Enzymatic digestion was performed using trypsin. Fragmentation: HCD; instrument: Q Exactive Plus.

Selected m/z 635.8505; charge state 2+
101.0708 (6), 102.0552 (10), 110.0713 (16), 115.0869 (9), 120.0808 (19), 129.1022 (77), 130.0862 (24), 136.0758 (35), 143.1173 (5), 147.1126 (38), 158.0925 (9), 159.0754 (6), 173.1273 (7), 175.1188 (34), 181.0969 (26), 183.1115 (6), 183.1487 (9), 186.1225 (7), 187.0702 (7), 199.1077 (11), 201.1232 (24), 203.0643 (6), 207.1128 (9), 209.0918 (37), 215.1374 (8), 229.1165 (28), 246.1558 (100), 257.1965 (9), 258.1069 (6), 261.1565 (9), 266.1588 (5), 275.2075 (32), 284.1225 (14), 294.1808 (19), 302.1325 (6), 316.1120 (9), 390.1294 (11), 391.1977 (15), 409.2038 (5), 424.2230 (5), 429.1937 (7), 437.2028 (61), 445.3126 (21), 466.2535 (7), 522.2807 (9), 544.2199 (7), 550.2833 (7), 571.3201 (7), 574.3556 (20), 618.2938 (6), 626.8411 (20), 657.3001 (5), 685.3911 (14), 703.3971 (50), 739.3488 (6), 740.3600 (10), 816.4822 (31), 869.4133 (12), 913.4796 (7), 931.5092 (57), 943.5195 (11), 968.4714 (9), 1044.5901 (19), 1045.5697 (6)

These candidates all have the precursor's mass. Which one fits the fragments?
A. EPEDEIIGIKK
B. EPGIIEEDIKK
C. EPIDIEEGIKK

It is C, EPIDIEEGIKK.

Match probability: 99%
Peak labels:
102.0552  a1
129.1022  y1-H2O
130.0862  y1-NH3
147.1126  y1
159.0754  int. EG-CO
187.0702  int. EG
199.1077  a2
201.1232  int. ID-CO
209.0918  b2-H2O
229.1165  int. ID
257.1965  y2-H2O
275.2075  y2
316.1120  int. EEG
437.2028  b4-H2O
445.3126  y4
466.2535  y8(2+)
550.2833  b5-H2O
571.3201  y10(2+)
574.3556  y5
626.8411  precursor-H2O(2+)
685.3911  y6-H2O
703.3971  y6
816.4822  y7
931.5092  y8
1044.5901  y9